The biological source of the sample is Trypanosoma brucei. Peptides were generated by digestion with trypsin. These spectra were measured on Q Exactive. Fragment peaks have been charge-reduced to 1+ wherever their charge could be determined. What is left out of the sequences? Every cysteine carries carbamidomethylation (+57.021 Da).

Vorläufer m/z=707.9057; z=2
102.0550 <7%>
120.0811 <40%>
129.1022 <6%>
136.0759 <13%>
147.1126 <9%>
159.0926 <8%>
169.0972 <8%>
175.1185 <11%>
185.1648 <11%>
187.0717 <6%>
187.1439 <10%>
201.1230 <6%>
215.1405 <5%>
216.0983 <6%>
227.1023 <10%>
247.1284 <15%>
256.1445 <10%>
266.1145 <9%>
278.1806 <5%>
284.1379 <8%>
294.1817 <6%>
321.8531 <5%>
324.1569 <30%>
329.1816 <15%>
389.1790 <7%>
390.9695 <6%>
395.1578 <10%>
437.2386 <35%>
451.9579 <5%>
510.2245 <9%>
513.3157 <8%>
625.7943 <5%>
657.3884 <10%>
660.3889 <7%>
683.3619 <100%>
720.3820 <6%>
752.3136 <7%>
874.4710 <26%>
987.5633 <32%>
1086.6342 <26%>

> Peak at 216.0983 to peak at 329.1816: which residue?
The interval measures 113.0833 and matches leucine or isoleucine (L/I), residue mass 113.0841.

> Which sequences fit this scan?
NTLVLDVFPQLR
Estimated confidence: high
Next best: n/a

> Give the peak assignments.
- y1 +R, 175.12
- y4 +PQL, 513.32
- y5 +F, 660.39
- y7 +DV, 874.47
- y8 +L, 987.56
- y9 +V, 1086.63
- b2 +NT, 216.10
- b3 +L, 329.18
- F immonium, 120.08

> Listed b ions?
b2 and b3.

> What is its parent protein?
Telomerase-associated protein, putative (Tb07.29K4.430, Q57VS9), residues 779 to 790.